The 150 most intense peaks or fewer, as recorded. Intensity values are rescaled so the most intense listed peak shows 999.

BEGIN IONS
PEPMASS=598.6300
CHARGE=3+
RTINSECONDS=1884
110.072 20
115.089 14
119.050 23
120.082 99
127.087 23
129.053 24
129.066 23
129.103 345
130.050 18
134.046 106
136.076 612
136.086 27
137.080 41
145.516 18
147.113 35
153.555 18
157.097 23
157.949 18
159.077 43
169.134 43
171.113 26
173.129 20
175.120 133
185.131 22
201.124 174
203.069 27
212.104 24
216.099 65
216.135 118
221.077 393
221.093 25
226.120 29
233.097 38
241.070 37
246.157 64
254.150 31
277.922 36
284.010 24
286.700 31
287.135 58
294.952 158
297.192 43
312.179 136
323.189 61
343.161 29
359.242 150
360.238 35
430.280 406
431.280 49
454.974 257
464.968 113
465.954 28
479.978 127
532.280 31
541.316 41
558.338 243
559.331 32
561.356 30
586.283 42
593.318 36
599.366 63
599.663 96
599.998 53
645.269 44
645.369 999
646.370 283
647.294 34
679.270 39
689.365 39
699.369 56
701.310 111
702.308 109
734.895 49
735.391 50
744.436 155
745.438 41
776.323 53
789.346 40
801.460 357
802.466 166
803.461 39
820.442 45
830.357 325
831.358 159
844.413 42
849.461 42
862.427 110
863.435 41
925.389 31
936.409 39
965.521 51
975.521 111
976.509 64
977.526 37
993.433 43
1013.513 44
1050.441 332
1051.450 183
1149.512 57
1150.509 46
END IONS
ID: KQDVDDEYGVSQALAR
Estimated probability: 99%
Also possible: none
PTMs: none
Formula: C75H120N22O29
Precursor mass error: +5.0 ppm
Share of listed intensity explained: 58%
Bonds covered: 11 of 15
Protein match: SWI/SNF-related matrix-associated actin-dependent regulator of chromatin subfamily A member 4 (SMARCA4, P51532)
Location: 711-726
Protein's organism: Homo sapiens
Observed mass: 1792.868 Da
Residues whose order the peaks leave open: K1-D5
Peak annotations:
| m/z | ion |
|---|---|
| 129.103 | internal GV-CO |
| 136.076 | imm. Y |
| 137.080 | imm. Y 13C |
| 157.097 | internal GV |
| 175.120 | y1+ |
| 185.131 | internal AL |
| 216.099 | internal SQ |
| 221.093 | internal YG |
| 246.157 | y2+ |
| 287.135 | internal SQA |
| 323.189 | y6++ |
| 343.161 | internal QDV |
| 359.242 | y3+ |
| 430.280 | y4+ |
| 431.280 | y4+ 13C |
| 541.316 | y5-NH3+ |
| 558.338 | y5+ |
| 586.283 | b5+ |
| 645.369 | y6+ |
| 646.370 | y6+ 13C |
| 701.310 | b6+ |
| 744.436 | y7+ |
| 745.438 | y7+ 13C |
| 801.460 | y8+ |
| 802.466 | y8+ 13C |
| 830.357 | b7+ |
| 831.358 | b7+ 13C |
| 1050.441 | b9+ |
| 1051.450 | b9+ 13C |
| 1149.512 | b10+ |
| 1150.509 | b10+ 13C |

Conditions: Material from Homo sapiens was analysed. These are HCD spectra.